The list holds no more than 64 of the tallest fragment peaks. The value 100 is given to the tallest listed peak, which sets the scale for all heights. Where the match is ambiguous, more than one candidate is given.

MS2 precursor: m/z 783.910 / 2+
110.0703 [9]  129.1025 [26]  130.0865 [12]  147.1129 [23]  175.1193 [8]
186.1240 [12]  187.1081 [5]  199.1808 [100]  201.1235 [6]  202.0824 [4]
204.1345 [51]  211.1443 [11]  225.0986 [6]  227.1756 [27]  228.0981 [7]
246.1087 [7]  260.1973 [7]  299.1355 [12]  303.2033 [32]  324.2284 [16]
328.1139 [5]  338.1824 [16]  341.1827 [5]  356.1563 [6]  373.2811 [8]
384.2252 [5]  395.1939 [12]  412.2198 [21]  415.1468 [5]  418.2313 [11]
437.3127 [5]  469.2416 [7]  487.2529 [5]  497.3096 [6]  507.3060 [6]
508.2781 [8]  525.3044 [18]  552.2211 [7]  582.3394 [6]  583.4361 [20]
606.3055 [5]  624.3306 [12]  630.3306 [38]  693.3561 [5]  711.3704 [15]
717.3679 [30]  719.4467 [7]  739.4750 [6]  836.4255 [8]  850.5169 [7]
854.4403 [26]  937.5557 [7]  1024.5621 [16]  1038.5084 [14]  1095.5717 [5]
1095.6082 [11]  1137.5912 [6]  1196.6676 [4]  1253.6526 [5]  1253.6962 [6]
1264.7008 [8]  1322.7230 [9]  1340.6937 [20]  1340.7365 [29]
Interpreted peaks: 147.1129 = y1+ +K; 204.1345 = y2+ +G; 303.2033 = y3+ +V; 418.2313 = y4+ +D; 227.1756 = b2+ +LI; 129.1025 = y1-H2O+; 130.0865 = y1-NH3+; 186.1240 = y2-H2O+; 187.1081 = y2-NH3+; 525.3044 = b6-H2O+; 199.1808 = a2+; 228.0981 = SGT-H2O internal; 246.1087 = SGT internal; 328.1139 = PDD internal; 338.1824 = LHS internal; 415.1468 = SPDD internal; 110.0703 = immonium H
First choice: LISGTAGLHSPDDVGK (0.90)
PTMs: none; Formula: C67H111N19O24; Calculated mass: 1565.8049 Da; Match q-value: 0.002; Observed mass: 1565.805 Da; Residues whose order the peaks leave open: S3-D12

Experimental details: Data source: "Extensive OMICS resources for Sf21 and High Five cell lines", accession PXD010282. The study's record names Spodoptera frugiperda and Trichoplusia ni. Sample conditions: strain: Sf21; material: cells; extract: tryptic peptides, high pH reversed-phase prefractionated; method: MaxQuant Andromeda peak list, HCD FTMS. The proteins underwent trypsin digestion. Note that fragments of known charge are reported as if singly charged.